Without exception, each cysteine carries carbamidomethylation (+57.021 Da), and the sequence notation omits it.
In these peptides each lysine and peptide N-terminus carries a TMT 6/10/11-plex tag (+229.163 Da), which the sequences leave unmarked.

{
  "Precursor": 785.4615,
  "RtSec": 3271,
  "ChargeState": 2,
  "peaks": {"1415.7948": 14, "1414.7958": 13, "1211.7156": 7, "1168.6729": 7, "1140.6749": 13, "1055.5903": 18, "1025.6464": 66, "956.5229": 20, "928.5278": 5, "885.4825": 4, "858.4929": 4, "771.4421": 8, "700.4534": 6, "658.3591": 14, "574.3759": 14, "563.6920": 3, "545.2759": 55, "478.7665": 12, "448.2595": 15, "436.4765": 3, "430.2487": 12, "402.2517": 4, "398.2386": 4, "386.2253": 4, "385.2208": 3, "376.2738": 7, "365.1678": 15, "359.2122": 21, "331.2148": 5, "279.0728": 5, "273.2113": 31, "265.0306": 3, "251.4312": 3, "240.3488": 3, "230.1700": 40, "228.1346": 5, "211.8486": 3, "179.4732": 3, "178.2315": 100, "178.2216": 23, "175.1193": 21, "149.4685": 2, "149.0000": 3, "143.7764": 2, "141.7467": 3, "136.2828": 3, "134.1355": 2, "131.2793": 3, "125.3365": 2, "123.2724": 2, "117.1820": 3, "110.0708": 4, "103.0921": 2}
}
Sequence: EAN(deam)LLNAVIVQR [99%]
Modifications: deamidation on N3
Chemical formula: C66[13C]4H121N18[15N]O21
Precursor mass error: -0.3 ppm
Protein: NSFL1 cofactor p47 (Nsfl1c, O35987)
Species: Rattus norvegicus
Precursor neutral mass: 1568.908 Da
Ion assignments: 1025.6464 (y9); 545.2759 (b3); 230.1700 (cleaved tag); 359.2122 (b1); 175.1193 (y1); 956.5229 (b7); 1055.5903 (b8); 658.3591 (b4); 1140.6749 (y10); 430.2487 (b2); 771.4421 (b5); 1168.6729 (b9); 1211.7156 (y11); 928.5278 (a7); 228.1346 (int LN); 331.2148 (a1); 398.2386 (int LNAV); 885.4825 (b6); 385.2208 (y3-NH3)

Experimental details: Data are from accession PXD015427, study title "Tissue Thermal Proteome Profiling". The sample originates from Rattus norvegicus. Proteins were subjected to digestion with trypsin. MS instrument: Q Exactive | fragmentation: HCD.